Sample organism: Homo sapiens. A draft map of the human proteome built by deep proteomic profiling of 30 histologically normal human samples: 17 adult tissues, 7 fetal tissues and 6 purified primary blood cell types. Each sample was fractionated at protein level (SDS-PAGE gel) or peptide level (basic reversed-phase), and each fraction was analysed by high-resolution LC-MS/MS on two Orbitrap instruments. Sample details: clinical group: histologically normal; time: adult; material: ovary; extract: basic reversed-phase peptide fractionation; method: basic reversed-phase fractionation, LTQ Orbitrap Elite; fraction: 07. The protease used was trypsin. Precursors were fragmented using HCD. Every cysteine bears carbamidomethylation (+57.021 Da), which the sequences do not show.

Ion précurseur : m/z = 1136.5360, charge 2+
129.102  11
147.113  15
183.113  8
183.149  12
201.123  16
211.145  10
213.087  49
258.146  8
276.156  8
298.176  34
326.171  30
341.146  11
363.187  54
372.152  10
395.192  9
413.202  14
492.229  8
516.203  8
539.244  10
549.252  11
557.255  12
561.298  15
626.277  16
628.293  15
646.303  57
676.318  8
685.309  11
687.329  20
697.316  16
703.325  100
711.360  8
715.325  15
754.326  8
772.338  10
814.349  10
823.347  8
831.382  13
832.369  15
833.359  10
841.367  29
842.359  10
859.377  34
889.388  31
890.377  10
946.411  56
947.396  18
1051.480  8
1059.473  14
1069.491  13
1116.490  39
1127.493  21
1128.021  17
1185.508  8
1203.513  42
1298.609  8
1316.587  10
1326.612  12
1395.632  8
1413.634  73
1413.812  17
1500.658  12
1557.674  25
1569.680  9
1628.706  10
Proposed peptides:
* PN[+0.9840]LSGSSAGSPLSGLGGEGPGESEK (confident)
Modifications: deamidation on N2 | Theoretical neutral mass: 2271.0503 Da | Precursor error: +3.2 ppm | Share of listed intensity explained: 64% | Source protein: EMILIN-1 (EMILIN1, Q9Y6C2) | Residues: 153-177 | Species: Homo sapiens | Order not fixed by the main ion series: P1-N2, G5-S6, S7-A8, G9-S10, P11-L15
Peaks accounted for: 703.325 -> y7; 646.303 -> y6; 946.411 -> y10; 363.187 -> y3; 213.087 -> b2; 298.176 -> a3; 859.377 -> b10; 889.388 -> y9; 326.171 -> b3; 841.367 -> b10-H2O; 687.329 -> a8; 1128.021 -> p-NH3²⁺; 697.316 -> b8-H2O; 626.277 -> b7-H2O; 201.123 -> internal LS; 628.293 -> y6-H2O; 832.369 -> y8; 147.113 -> y1; 715.325 -> b8; 413.202 -> b4; 831.382 -> a10; 183.149 -> internal PL-CO; 557.255 -> b6; 549.252 -> y5; 341.146 -> internal GEGP; 129.102 -> y1-H2O; 685.309 -> y7-H2O; 814.349 -> y8-H2O; 211.145 -> internal PL; 539.244 -> b6-H2O; 842.359 -> b10-NH3; 395.192 -> b4-H2O; 492.229 -> y4; 276.156 -> y2; 183.113 -> internal LS-H2O; 258.146 -> y2-H2O